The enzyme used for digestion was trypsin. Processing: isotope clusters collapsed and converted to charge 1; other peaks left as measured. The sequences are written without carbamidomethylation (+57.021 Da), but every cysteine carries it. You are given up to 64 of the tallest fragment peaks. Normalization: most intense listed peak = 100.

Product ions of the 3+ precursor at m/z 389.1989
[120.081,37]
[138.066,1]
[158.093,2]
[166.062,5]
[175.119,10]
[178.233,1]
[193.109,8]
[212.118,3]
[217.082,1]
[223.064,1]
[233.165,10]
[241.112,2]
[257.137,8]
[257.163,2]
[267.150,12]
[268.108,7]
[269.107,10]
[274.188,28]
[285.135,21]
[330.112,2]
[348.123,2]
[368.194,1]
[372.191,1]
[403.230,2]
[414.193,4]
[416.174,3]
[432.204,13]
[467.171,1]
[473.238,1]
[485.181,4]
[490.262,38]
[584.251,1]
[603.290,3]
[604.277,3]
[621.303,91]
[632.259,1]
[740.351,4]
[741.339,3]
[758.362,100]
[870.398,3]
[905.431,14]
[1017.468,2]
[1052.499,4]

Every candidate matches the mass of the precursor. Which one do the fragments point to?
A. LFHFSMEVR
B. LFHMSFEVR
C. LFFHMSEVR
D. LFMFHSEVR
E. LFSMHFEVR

Final answer: C, LFFHMSEVR.

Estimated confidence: 99%
Annotation: 758.362 is y6; 621.303 is y5; 490.262 is y4; 120.081 is Imm-F; 274.188 is y2; 285.135 is FH internal; 905.431 is y7; 432.204 is FFH internal; 175.119 is y1; 269.107 is HM internal; 233.165 is a2; 740.351 is y6-H2O; 485.181 is HMSE internal; 1052.499 is y8; 416.174 is FHM internal; 603.290 is y5-H2O; 604.277 is y5-NH3; 741.339 is y6-NH3; 348.123 is MSE internal; 241.112 is HM-CO internal; 403.230 is y3; 257.163 is y2-NH3; 158.093 is y1-NH3; 330.112 is MSE-H2O internal; 217.082 is SE internal; 473.238 is y4-NH3